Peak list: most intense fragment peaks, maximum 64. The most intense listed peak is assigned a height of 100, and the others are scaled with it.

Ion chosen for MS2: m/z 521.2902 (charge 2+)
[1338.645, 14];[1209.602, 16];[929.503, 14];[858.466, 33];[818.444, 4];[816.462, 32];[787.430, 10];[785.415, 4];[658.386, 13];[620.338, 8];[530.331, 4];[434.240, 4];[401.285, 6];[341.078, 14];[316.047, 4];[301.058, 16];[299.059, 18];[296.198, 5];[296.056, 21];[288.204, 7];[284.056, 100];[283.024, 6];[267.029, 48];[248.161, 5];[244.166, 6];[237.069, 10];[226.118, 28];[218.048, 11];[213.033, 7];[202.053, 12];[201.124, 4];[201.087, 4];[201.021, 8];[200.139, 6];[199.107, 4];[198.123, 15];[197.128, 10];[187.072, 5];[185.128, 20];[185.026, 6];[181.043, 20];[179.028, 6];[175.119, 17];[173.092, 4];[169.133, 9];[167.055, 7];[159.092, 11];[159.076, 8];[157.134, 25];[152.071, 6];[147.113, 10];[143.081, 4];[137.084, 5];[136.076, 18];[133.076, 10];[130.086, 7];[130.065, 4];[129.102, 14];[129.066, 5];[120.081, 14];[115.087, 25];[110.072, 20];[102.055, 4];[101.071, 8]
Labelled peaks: 147.113 y1 +K, 248.161 y2 +T, 434.240 y3 +W, 620.338 y5 +VS, 816.462 y7 +PV, 226.118 b2 +PQ, 129.102 y1-H2O, 130.086 y1-NH3, 198.123 a2, 101.071 imm(Q), 159.092 imm(W)
Peptide: PQPVVSWTK
Chance of being right: 75%
Not ruled out: none
Neutral mass: 1040.566 Da

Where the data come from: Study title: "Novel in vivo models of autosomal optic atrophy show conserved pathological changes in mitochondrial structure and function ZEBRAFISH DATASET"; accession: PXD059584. The sample material stems from Danio rerio. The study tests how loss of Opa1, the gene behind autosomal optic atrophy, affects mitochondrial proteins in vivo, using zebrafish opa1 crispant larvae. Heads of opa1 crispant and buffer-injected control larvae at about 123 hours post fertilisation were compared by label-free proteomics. Sample details: material: larval heads. Protein digestion was performed with trypsin. Acquisition instrument: Q Exactive. Fragment m/z values are singly charged equivalents where a charge could be assigned, and as recorded otherwise.